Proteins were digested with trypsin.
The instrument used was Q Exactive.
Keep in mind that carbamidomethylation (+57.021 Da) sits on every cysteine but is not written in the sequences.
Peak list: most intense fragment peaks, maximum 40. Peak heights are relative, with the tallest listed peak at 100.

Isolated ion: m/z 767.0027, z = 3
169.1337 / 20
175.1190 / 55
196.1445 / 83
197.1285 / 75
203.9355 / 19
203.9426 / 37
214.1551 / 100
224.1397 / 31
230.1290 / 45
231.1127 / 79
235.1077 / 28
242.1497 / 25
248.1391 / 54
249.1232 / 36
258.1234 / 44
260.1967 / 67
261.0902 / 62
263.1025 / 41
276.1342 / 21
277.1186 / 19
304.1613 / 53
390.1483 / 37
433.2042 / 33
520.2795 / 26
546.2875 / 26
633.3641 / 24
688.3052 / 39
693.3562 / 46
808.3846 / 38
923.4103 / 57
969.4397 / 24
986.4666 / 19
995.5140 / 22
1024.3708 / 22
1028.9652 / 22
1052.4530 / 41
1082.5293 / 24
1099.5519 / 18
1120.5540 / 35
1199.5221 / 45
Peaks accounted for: 260.1967 = y2, 248.1391 = a2, 258.1234 = b2-H2O, 390.1483 = b3-NH3, 1120.5540 = y10, 520.2795 = y4, 633.3641 = y5, 1024.3708 = b8-H2O, 276.1342 = b2
Peptide: QFMEFDEDHSGDIDIMELK (strong)
Chemical formula: C99H147N23O36S2
Calculated monoisotopic mass: 2297.9821 Da
Explained intensity: 21%
Bond coverage: 5 of 18
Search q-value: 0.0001
Probably mixed in: QLPFRGDDGIFEDDFIEER/3 at m/z 766.69, with 175.1190 = y1, 242.1497 = b2, 304.1613 = y2, 433.2042 = y3, 546.2875 = y4, 693.3562 = y5, 808.3846 = y6, 923.4103 = y7, 986.4666 = b9, 1052.4530 = y8, 1099.5519 = b10, 1199.5221 = y9